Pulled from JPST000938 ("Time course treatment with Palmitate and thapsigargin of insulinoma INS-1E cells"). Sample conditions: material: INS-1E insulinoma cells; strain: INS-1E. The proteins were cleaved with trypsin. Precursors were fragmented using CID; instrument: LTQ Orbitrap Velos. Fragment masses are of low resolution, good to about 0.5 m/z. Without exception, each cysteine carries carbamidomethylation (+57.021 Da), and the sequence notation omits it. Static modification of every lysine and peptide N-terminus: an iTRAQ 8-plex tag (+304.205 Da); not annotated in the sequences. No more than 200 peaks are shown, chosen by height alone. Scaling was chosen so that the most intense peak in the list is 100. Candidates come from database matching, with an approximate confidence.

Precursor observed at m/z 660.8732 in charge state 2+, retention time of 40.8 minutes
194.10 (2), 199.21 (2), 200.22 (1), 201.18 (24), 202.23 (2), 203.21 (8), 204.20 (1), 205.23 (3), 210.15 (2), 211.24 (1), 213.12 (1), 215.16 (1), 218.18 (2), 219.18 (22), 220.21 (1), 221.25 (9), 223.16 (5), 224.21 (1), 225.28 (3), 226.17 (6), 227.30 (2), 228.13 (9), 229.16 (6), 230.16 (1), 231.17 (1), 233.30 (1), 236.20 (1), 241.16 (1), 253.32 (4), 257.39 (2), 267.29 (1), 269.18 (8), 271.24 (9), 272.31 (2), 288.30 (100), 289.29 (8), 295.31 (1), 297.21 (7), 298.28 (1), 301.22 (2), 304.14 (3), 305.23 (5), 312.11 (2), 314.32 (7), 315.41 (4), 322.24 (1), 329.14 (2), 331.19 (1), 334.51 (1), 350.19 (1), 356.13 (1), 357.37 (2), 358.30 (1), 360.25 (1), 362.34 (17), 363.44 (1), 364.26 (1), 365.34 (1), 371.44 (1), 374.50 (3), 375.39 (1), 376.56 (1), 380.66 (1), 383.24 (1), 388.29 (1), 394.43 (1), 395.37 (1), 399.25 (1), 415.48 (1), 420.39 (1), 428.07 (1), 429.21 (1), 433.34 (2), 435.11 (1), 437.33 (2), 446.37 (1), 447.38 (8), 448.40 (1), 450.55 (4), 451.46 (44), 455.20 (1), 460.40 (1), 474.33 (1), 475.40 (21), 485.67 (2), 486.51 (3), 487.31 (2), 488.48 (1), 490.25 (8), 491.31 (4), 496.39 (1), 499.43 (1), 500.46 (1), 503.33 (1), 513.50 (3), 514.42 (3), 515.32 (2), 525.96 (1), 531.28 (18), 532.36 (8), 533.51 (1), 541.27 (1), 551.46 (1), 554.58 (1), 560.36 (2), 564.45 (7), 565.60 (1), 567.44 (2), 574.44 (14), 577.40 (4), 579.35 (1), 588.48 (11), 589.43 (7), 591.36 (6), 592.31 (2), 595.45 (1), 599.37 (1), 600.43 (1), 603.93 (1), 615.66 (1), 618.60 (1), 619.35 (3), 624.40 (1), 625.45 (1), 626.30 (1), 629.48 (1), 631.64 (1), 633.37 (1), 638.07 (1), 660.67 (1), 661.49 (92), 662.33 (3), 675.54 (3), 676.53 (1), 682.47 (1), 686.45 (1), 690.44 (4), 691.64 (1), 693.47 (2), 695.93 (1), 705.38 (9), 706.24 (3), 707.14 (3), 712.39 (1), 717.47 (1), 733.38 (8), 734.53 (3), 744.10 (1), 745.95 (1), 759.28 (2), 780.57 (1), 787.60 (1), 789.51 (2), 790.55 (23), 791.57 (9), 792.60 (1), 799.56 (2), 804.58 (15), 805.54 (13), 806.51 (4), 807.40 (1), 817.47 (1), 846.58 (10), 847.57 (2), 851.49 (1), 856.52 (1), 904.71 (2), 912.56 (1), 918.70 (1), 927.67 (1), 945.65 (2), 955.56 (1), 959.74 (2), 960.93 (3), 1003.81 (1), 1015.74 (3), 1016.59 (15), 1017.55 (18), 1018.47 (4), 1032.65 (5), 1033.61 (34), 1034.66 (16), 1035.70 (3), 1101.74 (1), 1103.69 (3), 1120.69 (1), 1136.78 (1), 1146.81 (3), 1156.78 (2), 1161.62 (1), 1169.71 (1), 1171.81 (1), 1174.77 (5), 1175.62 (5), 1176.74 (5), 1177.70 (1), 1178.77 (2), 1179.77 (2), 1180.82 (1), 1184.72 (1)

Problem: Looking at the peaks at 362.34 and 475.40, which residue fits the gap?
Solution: The peaks are 113.06 apart, matching leucine or isoleucine (L/I) with residue mass 113.08.

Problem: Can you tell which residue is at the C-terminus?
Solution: Arginine (R).

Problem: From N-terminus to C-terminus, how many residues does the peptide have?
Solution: It contains 9 residues.

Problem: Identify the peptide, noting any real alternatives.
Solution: GLLSDQDLR (99%)

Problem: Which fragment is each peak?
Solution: 288.30 = y2, 531.28 = y4, 733.38 = y6, 846.58 = y7, 362.34 = b1, 475.40 = b2, 588.48 = b3, 675.54 = b4, 790.55 = b5, 1033.61 = b7, 1146.81 = b8, 271.24 = y2-NH3, 1016.59 = b7-NH3, 447.38 = a2, 363.44 = b1 isotope, 532.36 = y4 isotope, 676.53 = b4 isotope, 734.53 = y6 isotope, 791.57 = b5 isotope, 847.57 = y7 isotope, 1034.66 = b7 isotope

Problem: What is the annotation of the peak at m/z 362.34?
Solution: The peak at m/z 362.34 belongs to b1, i.e. the first residue (G), charge 1+.